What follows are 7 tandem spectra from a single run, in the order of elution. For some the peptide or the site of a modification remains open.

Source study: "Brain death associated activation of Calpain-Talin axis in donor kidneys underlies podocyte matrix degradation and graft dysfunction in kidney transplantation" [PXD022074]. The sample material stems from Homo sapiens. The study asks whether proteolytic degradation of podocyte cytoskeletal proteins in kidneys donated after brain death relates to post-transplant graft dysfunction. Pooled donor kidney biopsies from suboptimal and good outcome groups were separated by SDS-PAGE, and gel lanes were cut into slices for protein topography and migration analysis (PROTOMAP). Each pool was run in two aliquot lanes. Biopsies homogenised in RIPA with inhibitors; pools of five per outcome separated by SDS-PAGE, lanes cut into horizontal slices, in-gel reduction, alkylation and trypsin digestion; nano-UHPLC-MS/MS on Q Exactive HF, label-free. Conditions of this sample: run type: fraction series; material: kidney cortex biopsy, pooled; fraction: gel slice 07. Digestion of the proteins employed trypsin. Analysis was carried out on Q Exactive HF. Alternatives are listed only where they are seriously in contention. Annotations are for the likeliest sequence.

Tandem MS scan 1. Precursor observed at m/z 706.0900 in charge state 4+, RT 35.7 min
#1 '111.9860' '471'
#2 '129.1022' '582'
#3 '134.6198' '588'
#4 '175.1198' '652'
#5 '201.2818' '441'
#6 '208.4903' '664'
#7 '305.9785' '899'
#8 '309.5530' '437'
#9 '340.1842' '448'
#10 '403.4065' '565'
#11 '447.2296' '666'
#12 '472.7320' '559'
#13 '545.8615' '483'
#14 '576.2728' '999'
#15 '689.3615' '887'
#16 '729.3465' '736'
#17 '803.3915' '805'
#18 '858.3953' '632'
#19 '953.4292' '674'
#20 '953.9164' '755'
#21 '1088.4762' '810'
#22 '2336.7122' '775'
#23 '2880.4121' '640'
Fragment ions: 175.12 is y1 | 447.23 is y4 | 576.27 is y5 | 689.36 is y6 | 803.39 is y7 | 729.35 is b7 | 858.40 is b8 | 1088.48 is b10
ID: RGGEESLETEKTQGTEGDLNLEQGSR isolated at M+1
ID confidence: 80%
Alternatives: RGGEESLETEKTQ(+0.98)GTEGDLNLEQGSR (prob. 10%)

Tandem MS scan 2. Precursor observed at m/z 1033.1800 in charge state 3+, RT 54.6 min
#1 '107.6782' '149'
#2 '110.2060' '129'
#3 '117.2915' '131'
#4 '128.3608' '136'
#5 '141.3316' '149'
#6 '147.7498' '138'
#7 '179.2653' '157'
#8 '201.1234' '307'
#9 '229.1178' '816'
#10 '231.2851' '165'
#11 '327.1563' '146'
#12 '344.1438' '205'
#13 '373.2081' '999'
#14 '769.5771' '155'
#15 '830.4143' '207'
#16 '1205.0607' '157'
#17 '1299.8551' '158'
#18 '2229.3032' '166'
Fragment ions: 373.21 is y3 | 830.41 is y7 | 229.12 is b2 | 201.12 is a2 | 344.14 is int DLD
ID: IDLDAEEENIQEGPKETIEIETQVPEK isolated at M+1
ID confidence: 55%
Alternatives: -

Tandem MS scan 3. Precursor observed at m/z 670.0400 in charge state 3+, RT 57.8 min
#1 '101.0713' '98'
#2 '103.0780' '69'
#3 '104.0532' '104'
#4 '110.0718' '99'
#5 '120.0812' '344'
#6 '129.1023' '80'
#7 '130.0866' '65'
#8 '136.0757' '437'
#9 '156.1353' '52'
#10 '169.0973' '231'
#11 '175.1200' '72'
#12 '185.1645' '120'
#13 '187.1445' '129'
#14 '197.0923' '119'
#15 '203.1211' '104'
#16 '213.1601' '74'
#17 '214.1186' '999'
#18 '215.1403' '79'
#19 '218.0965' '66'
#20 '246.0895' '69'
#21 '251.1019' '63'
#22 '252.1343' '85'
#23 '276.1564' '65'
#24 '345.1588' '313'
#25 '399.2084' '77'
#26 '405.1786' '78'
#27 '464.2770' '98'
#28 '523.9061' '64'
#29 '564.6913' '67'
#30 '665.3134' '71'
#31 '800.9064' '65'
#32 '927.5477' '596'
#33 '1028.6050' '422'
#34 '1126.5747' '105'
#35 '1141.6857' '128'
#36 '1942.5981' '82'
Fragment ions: 276.16 is y2 | 927.55 is y8 | 464.28 is y8²⁺ | 1028.61 is y9 | 1141.69 is y10 | 214.12 is b2 | 345.16 is b3 | 129.10 is y1-H2O | 130.09 is y1-NH3 | 197.09 is b2-NH3 | 169.10 is int PA | 187.14 is int IT-CO | 215.14 is int IT | 218.10 is int NM-CO | 246.09 is int NM | 251.10 is int SY | 104.05 is M immonium | 136.08 is Y immonium
ID: VNMVTASYITPALKELEK isolated at M+1
ID confidence: 90%
Alternatives: -

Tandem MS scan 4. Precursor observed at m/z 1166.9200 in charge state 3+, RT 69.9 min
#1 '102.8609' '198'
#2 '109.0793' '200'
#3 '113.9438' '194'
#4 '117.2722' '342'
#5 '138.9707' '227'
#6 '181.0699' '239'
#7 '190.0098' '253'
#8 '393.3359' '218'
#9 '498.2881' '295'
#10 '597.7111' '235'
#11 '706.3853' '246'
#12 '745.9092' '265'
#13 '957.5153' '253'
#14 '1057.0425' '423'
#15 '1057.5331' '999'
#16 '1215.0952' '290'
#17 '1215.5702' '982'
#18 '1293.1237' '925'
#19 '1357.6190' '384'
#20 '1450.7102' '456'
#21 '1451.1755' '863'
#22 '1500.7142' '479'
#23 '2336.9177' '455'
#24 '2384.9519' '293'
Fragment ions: 706.39 is y13²⁺ | 1057.04 is y20²⁺ | 1215.10 is y24²⁺ | 1293.12 is y26²⁺ | 1450.71 is y28²⁺ | 498.29 is b5
ID: GIVEVVWEGVGGSDAEAMGEIGRVPEVVQTSSPR isolated at M+2
ID confidence: 60%
Alternatives: -

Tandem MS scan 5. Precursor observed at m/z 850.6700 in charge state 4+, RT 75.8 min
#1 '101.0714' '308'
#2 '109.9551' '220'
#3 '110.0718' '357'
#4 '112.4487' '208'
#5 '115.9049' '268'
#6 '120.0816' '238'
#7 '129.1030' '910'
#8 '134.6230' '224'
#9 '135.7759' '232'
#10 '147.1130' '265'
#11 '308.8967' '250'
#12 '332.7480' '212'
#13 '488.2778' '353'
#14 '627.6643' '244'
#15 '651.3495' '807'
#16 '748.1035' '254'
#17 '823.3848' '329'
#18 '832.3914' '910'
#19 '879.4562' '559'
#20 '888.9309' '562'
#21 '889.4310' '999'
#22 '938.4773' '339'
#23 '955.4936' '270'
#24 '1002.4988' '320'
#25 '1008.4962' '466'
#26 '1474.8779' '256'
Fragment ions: 147.11 is y1 | 488.28 is y4 | 651.35 is y5 | 879.46 is y7 | 1008.50 is y8 | 832.39 is b14²⁺ | 888.93 is b15²⁺ | 938.48 is b16²⁺ | 1002.50 is b17²⁺ | 129.10 is y1-H2O | 823.38 is b14-H2O²⁺ | 101.07 is Q immonium | 110.07 is H immonium | 120.08 is F immonium | 889.43 is b15²⁺ iso1
ID: AMKLEQEFTEHFTAIVQGDTLEDIYNQVK isolated at M+2
ID confidence: 90%
Alternatives: -

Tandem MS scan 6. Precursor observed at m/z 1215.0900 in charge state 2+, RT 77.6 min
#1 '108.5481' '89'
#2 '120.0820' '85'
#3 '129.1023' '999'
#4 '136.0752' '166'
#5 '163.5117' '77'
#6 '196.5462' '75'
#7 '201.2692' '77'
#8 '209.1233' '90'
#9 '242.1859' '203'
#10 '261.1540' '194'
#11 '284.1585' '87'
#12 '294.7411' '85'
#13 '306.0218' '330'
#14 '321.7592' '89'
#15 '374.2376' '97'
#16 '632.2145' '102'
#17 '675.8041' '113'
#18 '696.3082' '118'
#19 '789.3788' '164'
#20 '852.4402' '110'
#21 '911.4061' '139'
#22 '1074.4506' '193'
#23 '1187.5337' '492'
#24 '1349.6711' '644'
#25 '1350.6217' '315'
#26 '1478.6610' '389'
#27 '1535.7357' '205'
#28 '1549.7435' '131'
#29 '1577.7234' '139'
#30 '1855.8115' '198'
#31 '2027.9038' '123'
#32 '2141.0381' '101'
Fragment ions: 261.15 is y2 | 374.24 is y3 | 852.44 is y7 | 696.31 is b6 | 911.41 is b8 | 1074.45 is b9 | 1187.53 is b10 | 1350.62 is b11 | 675.80 is b11²⁺ | 1478.66 is b12 | 1577.72 is b13 | 789.38 is b13²⁺ | 1855.81 is b15 | 1549.74 is a13 | 242.19 is int LK | 136.08 is Y immonium
ID: C(+39.99)RAPEVSQYIYQVYDSILKN
ID confidence: 70%
Alternatives: -

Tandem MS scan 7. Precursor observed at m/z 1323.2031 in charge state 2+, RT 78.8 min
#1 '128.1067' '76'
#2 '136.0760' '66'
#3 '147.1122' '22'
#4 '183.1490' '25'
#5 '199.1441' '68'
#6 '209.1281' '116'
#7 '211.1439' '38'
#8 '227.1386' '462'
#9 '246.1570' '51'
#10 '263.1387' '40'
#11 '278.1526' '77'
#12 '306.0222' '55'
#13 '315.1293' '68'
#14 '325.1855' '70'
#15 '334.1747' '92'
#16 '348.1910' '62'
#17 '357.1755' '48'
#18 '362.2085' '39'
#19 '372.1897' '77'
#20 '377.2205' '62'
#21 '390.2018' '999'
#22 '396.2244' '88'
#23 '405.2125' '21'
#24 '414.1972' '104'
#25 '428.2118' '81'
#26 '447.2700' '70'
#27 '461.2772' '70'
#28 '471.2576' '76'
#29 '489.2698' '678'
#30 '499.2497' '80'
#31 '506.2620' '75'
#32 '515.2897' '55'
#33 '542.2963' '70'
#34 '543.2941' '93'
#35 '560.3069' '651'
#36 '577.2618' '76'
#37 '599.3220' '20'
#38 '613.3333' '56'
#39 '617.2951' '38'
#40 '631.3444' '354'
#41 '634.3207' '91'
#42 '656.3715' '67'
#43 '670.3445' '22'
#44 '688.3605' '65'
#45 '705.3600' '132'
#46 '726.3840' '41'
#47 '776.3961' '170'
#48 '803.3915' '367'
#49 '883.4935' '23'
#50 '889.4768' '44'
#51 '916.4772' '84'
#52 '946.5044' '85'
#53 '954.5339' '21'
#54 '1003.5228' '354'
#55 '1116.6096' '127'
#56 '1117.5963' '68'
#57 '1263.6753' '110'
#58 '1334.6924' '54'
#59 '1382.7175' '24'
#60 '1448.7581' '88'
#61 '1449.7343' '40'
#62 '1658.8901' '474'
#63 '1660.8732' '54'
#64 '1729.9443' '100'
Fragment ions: 147.11 is y1 | 278.15 is y2 | 377.22 is y3 | 506.26 is y4 | 634.32 is y5 | 705.36 is y6 | 776.40 is y7 | 889.48 is y8 | 946.50 is y9 | 1003.52 is y10 | 1116.61 is y11 | 1263.68 is y12 | 1448.76 is y14 | 1658.89 is y16 | 227.14 is b2 | 390.20 is b3 | 489.27 is b4 | 560.31 is b5 | 631.34 is b6 | 688.36 is b7 | 803.39 is b8 | 916.48 is b9 | 1382.72 is b14 | 617.30 is y5-NH3 | 209.13 is b2-H2O | 372.19 is b3-H2O | 471.26 is b4-H2O | 542.30 is b5-H2O | 613.33 is b6-H2O | 128.11 is a1 | 199.14 is a2 | 362.21 is a3 | 461.28 is a4 | 183.15 is int PI-CO | 211.14 is int PI | 263.14 is int YV | 315.13 is int AAGD | 325.19 is int PIN | 334.17 is int AYV | 357.18 is int QEV | 396.22 is int APIN | 405.21 is int AYVA | 428.21 is int AQEV | 543.29 is int PINAF | 656.37 is int PINAFI | 136.08 is Y immonium
ID: (+42.01)-LAYVAAGDLAPINAFIGGLAAQEVMK
ID confidence: 90%
Alternatives: -
Error: -0.7 ppm